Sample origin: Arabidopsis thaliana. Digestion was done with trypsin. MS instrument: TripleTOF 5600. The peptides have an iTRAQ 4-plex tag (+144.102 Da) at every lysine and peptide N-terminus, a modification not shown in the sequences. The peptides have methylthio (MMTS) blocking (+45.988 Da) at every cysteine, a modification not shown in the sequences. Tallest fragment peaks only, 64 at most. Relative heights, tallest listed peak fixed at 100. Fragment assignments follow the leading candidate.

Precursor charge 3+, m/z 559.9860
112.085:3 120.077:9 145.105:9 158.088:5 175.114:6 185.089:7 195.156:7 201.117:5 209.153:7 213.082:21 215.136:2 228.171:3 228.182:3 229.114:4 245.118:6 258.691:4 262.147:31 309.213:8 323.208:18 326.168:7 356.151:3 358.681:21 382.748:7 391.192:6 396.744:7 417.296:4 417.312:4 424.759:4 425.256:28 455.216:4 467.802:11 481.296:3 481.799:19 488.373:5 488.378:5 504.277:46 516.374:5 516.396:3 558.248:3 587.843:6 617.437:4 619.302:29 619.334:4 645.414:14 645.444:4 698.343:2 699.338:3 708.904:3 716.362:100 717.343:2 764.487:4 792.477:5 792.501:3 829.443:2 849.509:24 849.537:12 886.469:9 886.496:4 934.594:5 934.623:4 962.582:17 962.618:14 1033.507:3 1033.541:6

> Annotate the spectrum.
y2: 262.147
y3: 391.192
y4: 504.277
y5: 619.302
y6: 716.362
y6++: 358.681
y7: 829.443
y8: 886.469
y9: 1033.541
b1: 417.312
b1++: 209.153
b2: 516.374
b2++: 258.691
b3: 645.414
b3++: 323.208
b4: 792.477
b4++: 396.744
b5: 849.509
b5++: 425.256
b6: 962.582
b6++: 481.799
b8++: 587.843
b10++: 708.904
y6-H2O: 698.343
y6-NH3: 699.338
a2: 488.378
a4: 764.487
a6: 934.594
internal LPD: 326.168
internal PDLE: 455.216

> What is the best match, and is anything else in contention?
KVEFGLPDLESR, secure, 99%